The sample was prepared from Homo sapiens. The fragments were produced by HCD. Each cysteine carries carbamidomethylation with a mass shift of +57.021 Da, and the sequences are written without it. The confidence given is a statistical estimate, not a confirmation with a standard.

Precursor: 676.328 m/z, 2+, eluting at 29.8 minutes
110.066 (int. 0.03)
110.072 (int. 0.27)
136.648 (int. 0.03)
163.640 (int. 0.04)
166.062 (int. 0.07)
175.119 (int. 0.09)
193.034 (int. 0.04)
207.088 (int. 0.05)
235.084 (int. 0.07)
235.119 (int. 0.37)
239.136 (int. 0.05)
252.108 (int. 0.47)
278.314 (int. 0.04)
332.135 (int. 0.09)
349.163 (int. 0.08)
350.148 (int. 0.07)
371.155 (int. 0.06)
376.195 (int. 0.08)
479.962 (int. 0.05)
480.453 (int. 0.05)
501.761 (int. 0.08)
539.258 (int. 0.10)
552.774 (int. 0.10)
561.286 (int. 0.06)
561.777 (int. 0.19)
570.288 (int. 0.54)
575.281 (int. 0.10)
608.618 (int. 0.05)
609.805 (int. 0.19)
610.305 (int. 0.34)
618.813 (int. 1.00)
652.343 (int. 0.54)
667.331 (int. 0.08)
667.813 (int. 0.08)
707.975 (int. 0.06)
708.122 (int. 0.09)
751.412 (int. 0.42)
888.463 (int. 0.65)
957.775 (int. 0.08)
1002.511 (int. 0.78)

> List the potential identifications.
DPHNHVLYSNR (secure)

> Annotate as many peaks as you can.
- 110.072: Imm-H
- 175.119: y1
- 235.119: internal PH
- 252.108: internal HN
- 332.135: b3-H2O
- 349.163: internal PHN
- 350.148: b3
- 376.195: y3
- 501.761: y8++
- 539.258: y4
- 561.286: y9-H2O++
- 561.777: y9-NH3++
- 570.288: y9++
- 609.805: y10-H2O++
- 610.305: y10-NH3++
- 618.813: y10++
- 652.343: y5
- 667.331: precursor-H2O++
- 667.813: precursor-NH3++
- 751.412: y6
- 888.463: y7
- 1002.511: y8

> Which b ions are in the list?
b3.

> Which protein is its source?
Stress-induced-phosphoprotein 1 (STIP1, P31948), residues 34 to 44.